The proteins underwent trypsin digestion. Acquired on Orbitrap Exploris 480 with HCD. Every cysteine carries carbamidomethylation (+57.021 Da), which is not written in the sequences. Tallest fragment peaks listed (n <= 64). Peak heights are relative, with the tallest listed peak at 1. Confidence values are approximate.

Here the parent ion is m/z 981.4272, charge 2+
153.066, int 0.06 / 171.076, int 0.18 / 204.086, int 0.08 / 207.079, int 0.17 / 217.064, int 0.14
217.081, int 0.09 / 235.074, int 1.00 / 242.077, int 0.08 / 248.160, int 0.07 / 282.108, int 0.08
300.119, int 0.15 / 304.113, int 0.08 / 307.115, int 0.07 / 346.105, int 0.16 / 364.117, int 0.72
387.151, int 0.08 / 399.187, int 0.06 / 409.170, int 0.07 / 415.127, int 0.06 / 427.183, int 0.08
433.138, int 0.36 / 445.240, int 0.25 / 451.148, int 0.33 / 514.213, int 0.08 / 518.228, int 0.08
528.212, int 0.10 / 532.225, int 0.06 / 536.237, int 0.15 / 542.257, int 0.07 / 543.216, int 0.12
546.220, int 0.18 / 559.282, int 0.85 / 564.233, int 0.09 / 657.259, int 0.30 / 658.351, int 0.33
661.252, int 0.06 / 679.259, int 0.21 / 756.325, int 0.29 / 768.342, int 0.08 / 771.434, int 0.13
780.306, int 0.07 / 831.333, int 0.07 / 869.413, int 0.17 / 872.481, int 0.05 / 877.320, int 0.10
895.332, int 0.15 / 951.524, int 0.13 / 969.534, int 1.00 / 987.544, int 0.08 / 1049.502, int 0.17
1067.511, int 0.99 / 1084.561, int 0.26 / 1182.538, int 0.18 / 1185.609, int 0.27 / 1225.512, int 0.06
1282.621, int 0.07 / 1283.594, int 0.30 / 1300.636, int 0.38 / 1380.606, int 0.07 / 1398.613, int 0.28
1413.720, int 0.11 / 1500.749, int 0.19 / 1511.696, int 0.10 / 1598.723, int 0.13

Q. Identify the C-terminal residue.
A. It is lysine (K).

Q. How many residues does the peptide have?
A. Length: 17 residues.

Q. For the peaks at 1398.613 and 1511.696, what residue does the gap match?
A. Delta = 113.083; match: leucine or isoleucine (L/I) (residue mass 113.084).

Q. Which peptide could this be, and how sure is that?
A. M(+15.99)SESLDTDPTLVNS(+79.97)QTK
Est. probability: 85%
Other possibilities: M(+15.99)SESLDTDPTLVNSQT(+79.97)K (15%)
Positional isomers that this scan does not fully resolve.

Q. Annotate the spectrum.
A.
m/z 171.076: b(2)-CH4SO+
m/z 207.079: a(2)+
m/z 217.064: b(2)-H2O+
m/z 217.081: internal SE
m/z 235.074: b(2)+
m/z 248.160: y(2)+
m/z 300.119: b(3)-CH4SO+
m/z 304.113: internal SES
m/z 346.105: b(3)-H2O+
m/z 364.117: b(3)+
m/z 387.151: b(4)-CH4SO+
m/z 433.138: b(4)-H2O+
m/z 445.240: y(4)-H3PO4+
m/z 451.148: b(4)+
m/z 536.237: a(5)+
m/z 543.216: y(4)+
m/z 546.220: b(5)-H2O+
m/z 559.282: y(5)-H3PO4+
m/z 564.233: b(5)+
m/z 657.259: y(5)+
m/z 658.351: y(6)-H3PO4+
m/z 661.252: b(6)-H2O+
m/z 679.259: b(6)+
m/z 756.325: y(6)+
m/z 771.434: y(7)-H3PO4+
m/z 780.306: b(7)+
m/z 831.333: b(8)-CH4SO+
m/z 869.413: y(7)+
m/z 872.481: y(8)-H3PO4+
m/z 877.320: b(8)-H2O+
m/z 895.332: b(8)+
m/z 969.534: y(9)-H3PO4+
m/z 1049.502: y(9)-H2O+
m/z 1067.511: y(9)+
m/z 1084.561: y(10)-H3PO4+
m/z 1182.538: y(10)+
m/z 1185.609: y(11)-H3PO4+
m/z 1283.594: y(11)+
m/z 1300.636: y(12)-H3PO4+
m/z 1380.606: y(12)-H2O+
m/z 1398.613: y(12)+
m/z 1413.720: y(13)-H3PO4+
m/z 1500.749: y(14)-H3PO4+
m/z 1511.696: y(13)+
m/z 1598.723: y(14)+